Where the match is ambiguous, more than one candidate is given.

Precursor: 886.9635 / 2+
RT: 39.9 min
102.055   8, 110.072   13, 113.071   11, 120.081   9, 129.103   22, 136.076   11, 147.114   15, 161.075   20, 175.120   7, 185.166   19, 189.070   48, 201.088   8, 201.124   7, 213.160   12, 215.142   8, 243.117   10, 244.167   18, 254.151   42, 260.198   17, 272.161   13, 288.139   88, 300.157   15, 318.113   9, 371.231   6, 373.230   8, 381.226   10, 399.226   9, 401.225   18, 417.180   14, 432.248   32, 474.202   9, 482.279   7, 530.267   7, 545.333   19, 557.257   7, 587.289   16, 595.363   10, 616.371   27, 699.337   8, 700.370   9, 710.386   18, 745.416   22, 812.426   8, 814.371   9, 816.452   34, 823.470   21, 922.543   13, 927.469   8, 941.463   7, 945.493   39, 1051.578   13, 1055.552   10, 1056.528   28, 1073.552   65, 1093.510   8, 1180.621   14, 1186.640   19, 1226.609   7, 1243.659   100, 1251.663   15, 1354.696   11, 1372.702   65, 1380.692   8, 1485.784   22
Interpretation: GMVIEGIQEAEALGDIK (99%)
Formula: C76H129N19O27S
Share of listed intensity explained: 69%
Cleavages seen: 14 of 16
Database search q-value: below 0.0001
Protein match: Phosphoribosylamine--glycine ligase (purD, Q72ET0)
Residues: 345-361
Species: Nitratidesulfovibrio vulgaris
Observed mass: 1771.912 Da
Peaks accounted for: immonium E 102.06 | y_1-H2O 129.10 | y_1 147.11 | a_2 161.08 | int. VI-CO 185.17 | b_2 189.07 | int. EA 201.09 | int. VI 213.16 | y_2 260.20 | b_3 288.14 | int. IEG 300.16 | a_4 373.23 | int. VIEG 399.23 | b_4 401.23 | y_4 432.25 | b_5 530.27 | y_5 545.33 | b_6 587.29 | y_6 616.37 | b_7 700.37 | y_7 745.42 | y_8 816.45 | y_9 945.49 | y_10-H2O 1055.55 | y_10-NH3 1056.53 | y_10 1073.55 | y_11 1186.64 | y_12 1243.66 | y_13-H2O 1354.70 | y_13 1372.70 | b_14-H2O 1380.69 | y_14 1485.78
Likely also present: ASLVNNYDLTDAEAEEVLDLTHPK [z=3] - y_2 244.17 | b_3 272.16 | b_4 371.23 | y_3 381.23 | y_5 595.36 | y_6 710.39 | y_7 823.47 | y_8 922.54 | y_9 1051.58 | y_10 1180.62 | y_11 1251.66

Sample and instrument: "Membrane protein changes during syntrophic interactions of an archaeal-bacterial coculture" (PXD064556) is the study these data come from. The study covers Nitratidesulfovibrio vulgaris str. Hildenborough and Methanococcus maripaludis S2. Conditions of this sample: material: whole cells; medium: CCMA medium, anaerobic, 37 °C; time: stationary phase. Peptides were generated by digestion with trypsin. Note that the data were acquired on Orbitrap Exploris 480 with HCD fragmentation.